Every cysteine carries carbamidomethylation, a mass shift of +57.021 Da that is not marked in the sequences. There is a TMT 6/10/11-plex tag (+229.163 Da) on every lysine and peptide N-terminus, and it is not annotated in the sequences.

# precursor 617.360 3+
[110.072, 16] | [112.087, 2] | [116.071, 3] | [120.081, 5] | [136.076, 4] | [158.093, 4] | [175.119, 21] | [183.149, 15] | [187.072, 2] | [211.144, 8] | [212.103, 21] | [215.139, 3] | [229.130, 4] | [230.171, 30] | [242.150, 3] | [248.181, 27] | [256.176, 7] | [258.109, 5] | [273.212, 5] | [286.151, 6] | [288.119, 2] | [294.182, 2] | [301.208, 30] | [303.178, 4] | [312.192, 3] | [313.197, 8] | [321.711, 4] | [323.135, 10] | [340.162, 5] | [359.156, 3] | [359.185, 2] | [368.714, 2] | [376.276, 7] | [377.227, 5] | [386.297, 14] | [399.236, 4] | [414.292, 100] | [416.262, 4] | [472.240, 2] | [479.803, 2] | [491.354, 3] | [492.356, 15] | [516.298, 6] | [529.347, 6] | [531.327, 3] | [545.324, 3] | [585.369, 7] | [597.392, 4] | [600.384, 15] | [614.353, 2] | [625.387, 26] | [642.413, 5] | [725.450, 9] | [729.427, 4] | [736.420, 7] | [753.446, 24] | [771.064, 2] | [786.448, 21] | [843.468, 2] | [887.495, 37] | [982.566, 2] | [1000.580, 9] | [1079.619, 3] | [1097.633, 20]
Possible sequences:
1. AIPNQPLTGEALLQR (0.99)
Modifications: only the fixed ones | Share of listed intensity explained: 75% | Backbone bonds with an ion: 13 of 14 | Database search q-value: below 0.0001 | From protein: SpoVT-AbrB domain-containing protein (Synpcc7942_2255, Q31KY4) | Location: 5-19 | Order not shown by the fragments: P3-N4
Peak assignments: 414.292 b(2) | 887.495 y(8) | 301.208 b(1) | 230.171 tag ion | 625.387 b(4) | 753.446 b(5) | 786.448 y(7) | 212.103 internal PN | 175.119 y(1) | 1097.633 y(10) | 600.384 y(5) | 183.149 internal IP-CO | 386.297 a(2) | 1000.580 y(9) | 725.450 a(5) | 211.144 internal IP | 736.420 b(5)-NH3 | 529.347 y(4) | 286.151 y(2)-NH3 | 273.212 a(1) | 258.109 internal GEA | 340.162 internal PNQ | 597.392 a(4) | 416.262 y(3) | 729.427 y(6) | 158.093 y(1)-NH3 | 399.236 y(3)-NH3 | 303.178 y(2) | 312.192 internal PLT | 242.150 internal LQ | 359.156 internal TGEA | 1079.619 y(10)-H2O | 215.139 internal LT | 187.072 internal GE | 112.087 Imm-R-NH3 | 288.119 internal TGE | 982.566 y(9)-H2O | 294.182 internal PLT-H2O

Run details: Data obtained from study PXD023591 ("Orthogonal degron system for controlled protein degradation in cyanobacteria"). organism=Synechococcus elongatus PCC 7942 = FACHB-805. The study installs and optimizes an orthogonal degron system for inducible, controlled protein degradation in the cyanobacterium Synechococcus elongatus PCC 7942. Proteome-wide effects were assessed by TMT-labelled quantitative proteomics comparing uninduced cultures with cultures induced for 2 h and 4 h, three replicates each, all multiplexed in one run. Recorded for this sample: strain: PCC 7942; method: TMT labelling, nanoLC-MS/MS Q Exactive HF-X, HCD DDA; mixed conditions: uninduced, 2 h induced, 4 h induced degron system (3 replicates each). The digest was prepared with trypsin.